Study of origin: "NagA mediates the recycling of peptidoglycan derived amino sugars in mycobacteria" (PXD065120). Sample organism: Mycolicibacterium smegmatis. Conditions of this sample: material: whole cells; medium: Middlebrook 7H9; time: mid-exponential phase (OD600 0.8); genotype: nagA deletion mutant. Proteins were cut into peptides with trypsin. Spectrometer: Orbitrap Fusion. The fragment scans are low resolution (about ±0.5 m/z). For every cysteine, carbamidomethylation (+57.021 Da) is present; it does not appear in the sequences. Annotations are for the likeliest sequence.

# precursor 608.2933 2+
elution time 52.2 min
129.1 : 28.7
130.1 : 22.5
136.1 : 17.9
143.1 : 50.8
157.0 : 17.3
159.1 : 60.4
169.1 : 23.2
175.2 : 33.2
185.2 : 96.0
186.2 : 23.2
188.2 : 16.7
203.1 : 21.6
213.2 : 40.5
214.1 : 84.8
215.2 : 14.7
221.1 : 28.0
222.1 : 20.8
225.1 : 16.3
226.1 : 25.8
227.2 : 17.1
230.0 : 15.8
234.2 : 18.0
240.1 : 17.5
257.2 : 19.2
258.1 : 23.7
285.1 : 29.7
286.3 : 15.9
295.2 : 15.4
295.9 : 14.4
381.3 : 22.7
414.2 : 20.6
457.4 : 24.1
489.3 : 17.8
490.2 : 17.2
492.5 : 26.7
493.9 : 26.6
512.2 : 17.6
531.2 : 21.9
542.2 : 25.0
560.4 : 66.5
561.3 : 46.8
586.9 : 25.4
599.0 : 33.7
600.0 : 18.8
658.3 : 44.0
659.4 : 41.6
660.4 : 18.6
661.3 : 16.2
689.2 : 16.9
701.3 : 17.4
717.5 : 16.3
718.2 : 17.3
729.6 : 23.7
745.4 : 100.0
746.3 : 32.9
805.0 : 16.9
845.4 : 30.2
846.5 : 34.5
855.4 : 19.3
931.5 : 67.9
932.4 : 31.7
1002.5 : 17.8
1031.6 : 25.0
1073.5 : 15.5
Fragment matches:
| m/z | ion |
|---|---|
| 129.1 | y1-H2O |
| 136.1 | imm(Y) |
| 143.1 | b2 |
| 159.1 | imm(W) |
| 214.1 | b3 |
| 234.2 | y2 |
| 257.2 | a4 |
| 285.1 | b4 |
| 381.3 | y3 |
| 599.0 | parent-H2O++ |
| 658.3 | y6 |
| 745.4 | y7 |
| 746.3 | y7 13C |
| 931.5 | y8 |
| 932.4 | y8 13C |
| 1002.5 | y9 |
| 1073.5 | y10 |
Assignment: AAAAWSGGYFSK
Estimated probability: 99%
Chemical formula: C57H78N14O16 | Share of listed intensity explained: 37% | Bonds covered: 7 of 11 | Species: Mycolicibacterium smegmatis | Neutral mass: 1214.572 Da | Stretches of unproven order: G7-Y9, S11-K12